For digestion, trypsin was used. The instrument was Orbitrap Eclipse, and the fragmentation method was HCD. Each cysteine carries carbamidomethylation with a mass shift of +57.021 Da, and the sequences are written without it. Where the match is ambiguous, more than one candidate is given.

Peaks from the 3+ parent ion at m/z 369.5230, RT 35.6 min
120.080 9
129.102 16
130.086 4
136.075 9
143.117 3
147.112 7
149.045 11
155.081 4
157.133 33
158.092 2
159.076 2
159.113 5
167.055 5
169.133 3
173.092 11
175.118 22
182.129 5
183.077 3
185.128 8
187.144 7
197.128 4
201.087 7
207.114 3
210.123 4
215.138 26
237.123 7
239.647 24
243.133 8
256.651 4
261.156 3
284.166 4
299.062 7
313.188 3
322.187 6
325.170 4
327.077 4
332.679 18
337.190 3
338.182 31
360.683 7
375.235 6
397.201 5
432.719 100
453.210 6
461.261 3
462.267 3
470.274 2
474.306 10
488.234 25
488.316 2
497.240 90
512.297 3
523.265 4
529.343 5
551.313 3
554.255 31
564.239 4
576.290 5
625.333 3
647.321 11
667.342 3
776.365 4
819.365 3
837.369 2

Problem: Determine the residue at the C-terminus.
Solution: Arginine, written R.

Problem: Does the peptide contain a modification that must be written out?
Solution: No, none to report.

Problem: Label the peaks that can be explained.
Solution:
120.080 → F immonium
158.092 → y1-NH3
173.092 → internal EA-CO
175.118 → y1
183.077 → internal EA-H2O
201.087 → internal EA
215.138 → a2
239.647 → y3 2+
243.133 → b2
322.187 → y2
332.679 → y5 2+
397.201 → y6 2+
432.719 → y7 2+
461.261 → y3-NH3
488.234 → y8-H2O 2+
497.240 → y8 2+
576.290 → y4-NH3
647.321 → y5-NH3
776.365 → y6-NH3

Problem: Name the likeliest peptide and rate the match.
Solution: LEAEADRFR (secure, 99%)

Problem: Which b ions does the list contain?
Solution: b2.